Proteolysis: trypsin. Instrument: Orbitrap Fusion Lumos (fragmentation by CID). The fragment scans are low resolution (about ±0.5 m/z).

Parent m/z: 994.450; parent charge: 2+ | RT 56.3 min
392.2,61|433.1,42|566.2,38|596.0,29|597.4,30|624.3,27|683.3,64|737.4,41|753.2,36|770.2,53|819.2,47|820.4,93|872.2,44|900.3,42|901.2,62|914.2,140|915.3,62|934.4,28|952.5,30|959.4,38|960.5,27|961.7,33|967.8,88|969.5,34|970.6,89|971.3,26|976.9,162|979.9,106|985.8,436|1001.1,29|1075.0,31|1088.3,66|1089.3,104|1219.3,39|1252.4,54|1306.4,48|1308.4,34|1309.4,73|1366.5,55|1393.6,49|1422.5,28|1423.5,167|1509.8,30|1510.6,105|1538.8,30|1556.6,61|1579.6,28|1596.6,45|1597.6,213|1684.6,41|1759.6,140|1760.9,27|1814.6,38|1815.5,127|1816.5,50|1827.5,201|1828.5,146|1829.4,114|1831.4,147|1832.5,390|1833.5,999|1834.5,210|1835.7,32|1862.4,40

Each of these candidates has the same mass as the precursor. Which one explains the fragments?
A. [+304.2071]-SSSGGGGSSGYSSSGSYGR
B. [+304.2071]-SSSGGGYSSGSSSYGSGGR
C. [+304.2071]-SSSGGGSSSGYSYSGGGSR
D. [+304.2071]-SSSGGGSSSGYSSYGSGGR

It is B, [+304.2071]-SSSGGGYSSGSSSYGSGGR.

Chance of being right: 0.99
Annotated peaks: 392.2 [b1], 433.1 [y5], 566.2 [b3], 596.0 [y6], 737.4 [b6], 753.2 [y8-NH3], 770.2 [y8], 872.2 [a7], 900.3 [b7], 914.2 [y10], 915.3 [y10 isotope], 959.4 [a8], 969.5 [b8-H2O], 985.8 [precursor-H2O(2+)], 1001.1 [y11], 1088.3 [y12], 1308.4 [y14], 1422.5 [y16], 1579.6 [y18-NH3], 1596.6 [y18]